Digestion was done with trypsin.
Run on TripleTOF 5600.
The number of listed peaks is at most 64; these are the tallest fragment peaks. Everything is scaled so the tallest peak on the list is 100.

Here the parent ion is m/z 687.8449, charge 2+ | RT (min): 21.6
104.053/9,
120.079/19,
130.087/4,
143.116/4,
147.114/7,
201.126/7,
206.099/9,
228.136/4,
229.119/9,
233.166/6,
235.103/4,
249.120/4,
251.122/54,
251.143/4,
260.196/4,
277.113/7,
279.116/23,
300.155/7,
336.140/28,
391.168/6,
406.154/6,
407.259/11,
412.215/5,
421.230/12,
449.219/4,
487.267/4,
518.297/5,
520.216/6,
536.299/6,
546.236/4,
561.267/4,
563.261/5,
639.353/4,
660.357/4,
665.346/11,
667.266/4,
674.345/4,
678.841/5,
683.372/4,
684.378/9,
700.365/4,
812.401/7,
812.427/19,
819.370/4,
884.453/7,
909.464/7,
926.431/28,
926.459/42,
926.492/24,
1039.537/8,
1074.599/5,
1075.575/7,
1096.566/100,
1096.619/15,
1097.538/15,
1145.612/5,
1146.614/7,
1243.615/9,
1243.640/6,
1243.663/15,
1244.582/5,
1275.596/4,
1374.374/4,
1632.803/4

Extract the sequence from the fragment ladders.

The precursor is at m/z 687.8449, its charge is 2+, and its neutral mass is 1373.675 Da.

y series, read from the C-terminus, beginning at water plus a proton (19.018):
y1 147.114: +128.096 = K
y2 260.196: +113.082 = L/I
y3 407.259: +147.063 = F
y4 536.299: +129.040 = E
y5 665.346: +129.047 = E
y6 812.427: +147.081 = F
y7 926.459: +114.032 = N
y8 1039.537: +113.078 = L/I
y9 1096.566: +57.029 = G
y10 1243.640: +147.074 = F
From the last y ion to the whole peptide (MH+): 131.04 = M

b-ion ladder, read starting at the N-terminus, from a single proton (1.007):
b2 279.116: +278.109 = tentatively D + Y, or F + M, order unknown
b3 336.140: +57.024 = G
b4 449.219: +113.079 = L/I
b5 563.261: +114.042 = N

The sequence assigned to this spectrum is MFGINFEEFLK, and its computed mass is 1373.669 Da. The ladders do not distinguish L from I.

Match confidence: 0.99
Annotated peaks: 147.11 = y1, 260.20 = y2, 407.26 = y3, 536.30 = y4, 665.35 = y5, 812.43 = y6, 926.46 = y7, 1039.54 = y8, 1096.57 = y9, 1243.64 = y10, 279.12 = b2, 336.14 = b3, 449.22 = b4, 563.26 = b5, 130.09 = y1-NH3, 518.30 = y4-H2O, 546.24 = b5-NH3, 251.12 = a2, 678.84 = prec-H2O 2+, 104.05 = M immonium, 120.08 = F immonium